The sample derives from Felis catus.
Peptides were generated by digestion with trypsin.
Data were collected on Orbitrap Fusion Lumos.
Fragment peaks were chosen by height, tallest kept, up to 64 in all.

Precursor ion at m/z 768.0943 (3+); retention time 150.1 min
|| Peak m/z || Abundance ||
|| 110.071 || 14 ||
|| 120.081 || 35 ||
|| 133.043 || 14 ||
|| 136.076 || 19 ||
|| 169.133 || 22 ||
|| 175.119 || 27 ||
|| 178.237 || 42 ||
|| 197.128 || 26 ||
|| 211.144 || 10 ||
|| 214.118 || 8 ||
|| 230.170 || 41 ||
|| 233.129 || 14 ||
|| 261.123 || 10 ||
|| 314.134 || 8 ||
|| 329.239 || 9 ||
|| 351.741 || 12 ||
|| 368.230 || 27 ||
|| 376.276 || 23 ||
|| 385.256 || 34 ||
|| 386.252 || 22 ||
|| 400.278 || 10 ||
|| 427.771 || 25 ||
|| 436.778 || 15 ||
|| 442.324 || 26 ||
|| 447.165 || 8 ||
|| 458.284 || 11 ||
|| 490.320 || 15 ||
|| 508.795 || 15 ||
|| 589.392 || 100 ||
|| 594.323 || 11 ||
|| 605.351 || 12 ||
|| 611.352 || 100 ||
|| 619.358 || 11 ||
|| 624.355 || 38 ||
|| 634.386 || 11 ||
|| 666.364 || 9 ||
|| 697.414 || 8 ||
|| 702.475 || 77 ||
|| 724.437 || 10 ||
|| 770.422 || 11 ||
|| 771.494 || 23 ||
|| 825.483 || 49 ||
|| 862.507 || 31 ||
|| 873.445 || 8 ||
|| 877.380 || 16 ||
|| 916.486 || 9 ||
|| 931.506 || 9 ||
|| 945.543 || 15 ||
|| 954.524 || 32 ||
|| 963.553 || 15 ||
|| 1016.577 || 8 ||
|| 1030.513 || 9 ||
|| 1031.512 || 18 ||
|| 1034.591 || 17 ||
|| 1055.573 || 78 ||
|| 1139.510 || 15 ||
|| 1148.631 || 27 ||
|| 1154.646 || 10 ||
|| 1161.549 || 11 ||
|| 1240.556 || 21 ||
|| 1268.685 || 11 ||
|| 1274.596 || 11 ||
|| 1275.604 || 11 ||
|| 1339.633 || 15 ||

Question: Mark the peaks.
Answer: y1+ = 175.119, y3+ = 385.256, y5+ = 611.352, y6+ = 724.437, y7+ = 825.483, y8+ = 954.524, y9+ = 1055.573, y10+ = 1154.646, y11+ = 1268.685, b1+ = 329.239, b2+ = 442.324, b3+ = 589.392, b4+ = 702.475, b5+ = 862.507, b6+ = 963.553, b7+ = 1034.591, b8+ = 1148.631, y3-NH3+ = 368.230, y5-NH3+ = 594.323, b6-H2O+ = 945.543, b7-H2O+ = 1016.577, internal IP = 211.144, internal NV = 214.118, internal C(cam)TAN = 447.165, imm F = 120.081, imm C(cam) = 133.043, intact tag = 230.170

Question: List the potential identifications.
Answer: (tmt)-VLFIC(cam)TANVTETIPEPLR, near certain, 99%

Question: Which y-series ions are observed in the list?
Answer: y1, y3, y5, y6, y7, y8, y9, y10 and y11.

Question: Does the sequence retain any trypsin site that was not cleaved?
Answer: None present.

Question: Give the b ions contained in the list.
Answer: b1, b2, b3, b4, b5, b6, b7 and b8.

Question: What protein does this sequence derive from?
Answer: Lon protease homolog, mitochondrial (LONP1, A0ABI7ZML1), residues 634 to 651.